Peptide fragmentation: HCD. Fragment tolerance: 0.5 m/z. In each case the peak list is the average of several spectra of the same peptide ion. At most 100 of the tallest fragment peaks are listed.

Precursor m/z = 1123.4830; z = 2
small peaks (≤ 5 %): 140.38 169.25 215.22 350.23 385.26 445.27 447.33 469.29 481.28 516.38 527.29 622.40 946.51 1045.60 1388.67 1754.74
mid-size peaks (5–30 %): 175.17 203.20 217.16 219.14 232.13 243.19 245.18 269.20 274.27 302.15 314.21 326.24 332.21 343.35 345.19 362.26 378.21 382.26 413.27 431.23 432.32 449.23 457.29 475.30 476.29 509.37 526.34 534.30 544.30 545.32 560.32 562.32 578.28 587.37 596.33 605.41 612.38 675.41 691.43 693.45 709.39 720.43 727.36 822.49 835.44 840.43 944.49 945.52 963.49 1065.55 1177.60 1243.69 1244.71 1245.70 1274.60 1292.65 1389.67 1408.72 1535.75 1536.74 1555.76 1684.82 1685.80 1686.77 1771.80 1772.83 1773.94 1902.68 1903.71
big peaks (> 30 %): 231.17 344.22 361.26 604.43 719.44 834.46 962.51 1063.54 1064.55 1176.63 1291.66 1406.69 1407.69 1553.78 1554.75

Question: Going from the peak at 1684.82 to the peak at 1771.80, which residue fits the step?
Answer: The peaks are 86.98 apart, matching serine (S) with residue mass 87.03.

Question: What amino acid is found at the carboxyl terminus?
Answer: Arginine [R].

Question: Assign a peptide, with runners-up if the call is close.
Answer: {"TEIMSMFDDLTQDDQDSVR": "99%"}

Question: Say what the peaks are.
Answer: {"y_1": 175.17, "y_2": 274.27, "y_3": 361.26, "y_4": 476.29, "y_5": 604.43, "y_6": 719.44, "y_7": 834.46, "y_8": 962.51, "y_9": 1063.54, "y_10": 1176.63, "y_11": 1291.66, "y_12": 1406.69, "y_13": 1553.78, "y_14": 1684.82, "y_15": 1771.80, "b_2": 231.17, "b_3": 344.22, "b_4": 475.30, "b_5": 562.32, "b_6": 693.45, "b_7": 840.43, "y_3-H2O": 343.35, "y_5-NH3": 587.37, "y_8-H2O": 944.49, "y_8-NH3": 945.52, "y_9-H2O": 1045.60, "y_11-NH3": 1274.60, "y_12-H2O": 1388.67, "y_12-NH3": 1389.67, "y_13-H2O": 1535.75, "y_13-NH3": 1536.74, "y_15-NH3": 1754.74, "b_3-H2O": 326.24, "b_4-H2O": 457.29, "b_5-H2O": 544.30, "b_6-H2O": 675.41, "b_7-H2O": 822.49, "a_2": 203.20, "a_4": 447.33, "a_5": 534.30, "y_3 iso1": 362.26, "y_5 iso1": 605.41, "y_6 iso1": 720.43, "y_7 iso1": 835.44, "y_8-NH3 iso1": 946.51, "y_8 iso1": 963.49, "y_9 iso1": 1064.55, "y_10 iso1": 1177.60, "y_11 iso1": 1292.65, "y_12 iso1": 1407.69, "y_13 iso1": 1554.75, "y_14 iso1": 1685.80, "y_15 iso1": 1772.83}